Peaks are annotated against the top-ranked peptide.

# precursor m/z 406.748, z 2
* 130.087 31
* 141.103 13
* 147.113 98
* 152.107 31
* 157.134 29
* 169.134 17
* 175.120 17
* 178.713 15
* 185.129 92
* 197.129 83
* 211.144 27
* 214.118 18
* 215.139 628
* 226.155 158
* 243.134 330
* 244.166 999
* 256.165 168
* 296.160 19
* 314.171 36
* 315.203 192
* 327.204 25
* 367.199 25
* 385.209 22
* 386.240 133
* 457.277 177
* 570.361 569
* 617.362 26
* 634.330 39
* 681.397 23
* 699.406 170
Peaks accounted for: {"147.113": "y1 +K", "244.166": "y2 +P", "315.203": "y3 +A", "386.240": "y4 +A", "457.277": "y5 +A", "570.361": "y6 +L", "699.406": "y7 +E", "243.134": "b2 +LE", "130.087": "y1-NH3", "226.155": "y2-H2O", "681.397": "y7-H2O", "215.139": "a2", "157.134": "int. LA-CO", "185.129": "int. LA", "214.118": "int. AAA", "256.165": "int. LAA", "296.160": "int. ELA-H2O", "314.171": "int. ELA", "327.204": "int. LAAA", "385.209": "int. ELAA"}
Sequence: LELAAAPK (near certain)
Molecular formula: C37H65N9O11
Backbone bonds with an ion: 7 of 7
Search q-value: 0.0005
From protein: Titin (Ttn, A2ASS6)
Position in protein: 14783-14790
Taxon: Mus musculus
Observed mass: 811.481 Da

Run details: Source species: Mus musculus. Conditions of this sample: material: soleus muscle fiber sarcoplasm, laser-microdissected; extract: tryptic digest. The peptides come from proteins digested with trypsin. What were the spectra measured on? Q Exactive.